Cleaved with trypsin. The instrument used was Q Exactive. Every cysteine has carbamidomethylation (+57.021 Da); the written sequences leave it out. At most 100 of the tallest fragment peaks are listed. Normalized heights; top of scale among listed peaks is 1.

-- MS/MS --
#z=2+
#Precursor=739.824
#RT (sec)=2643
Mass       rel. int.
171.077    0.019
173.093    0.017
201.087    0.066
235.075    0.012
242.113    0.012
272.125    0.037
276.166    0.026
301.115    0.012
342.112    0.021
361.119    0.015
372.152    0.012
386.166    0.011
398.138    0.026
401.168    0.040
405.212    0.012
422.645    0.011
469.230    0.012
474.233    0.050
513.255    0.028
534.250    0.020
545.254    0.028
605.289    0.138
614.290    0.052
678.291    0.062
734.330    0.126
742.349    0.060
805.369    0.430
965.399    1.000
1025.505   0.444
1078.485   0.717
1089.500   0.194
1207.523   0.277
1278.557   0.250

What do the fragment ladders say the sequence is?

The neutral mass is 1477.633 Da for the 2+ precursor at m/z 739.824.

y ladder, starting at 19.018 for water plus a proton, read from the C-terminus:
y2 276.166: +257.148 = possibly E + K, or R + T
y3 405.212: +129.046 = E
y4 534.250: +129.038 = E
y5 605.289: +71.039 = A
y6 734.330: +129.041 = E
y7 805.369: +71.039 = A
y8 965.399: +160.030 = C(+57.02)
y9 1078.485: +113.086 = L/I
y10 1207.523: +129.038 = E
y11 1278.557: +71.034 = A
Final y -> MH+: 200.08 = possibly A + E

Reading the b ions from the N-terminus, with a proton (1.007) as the start:
b2 201.087: +200.080 = possibly A + E
b3 272.125: +71.038 = A
b4 401.168: +129.043 = E

These steps get as far as (200.080 Da)AELCAEAEE(257.148 Da), leaving the gaps open. L stands for leucine or isoleucine, which have the same mass.

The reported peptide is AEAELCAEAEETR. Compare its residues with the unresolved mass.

200.080 = AE (calculated 200.080)
257.148 = TR (calculated 257.149)
Its calculated mass is 1477.635 Da, and the precursor gives 1477.633.

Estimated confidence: 99%
Peaks accounted for:
276.166 → y(2)
405.212 → y(3)
534.250 → y(4)
605.289 → y(5)
734.330 → y(6)
805.369 → y(7)
965.399 → y(8)
1078.485 → y(9)
1207.523 → y(10)
1278.557 → y(11)
201.087 → b(2)
272.125 → b(3)
401.168 → b(4)
173.093 → a(2)
361.119 → CAE internal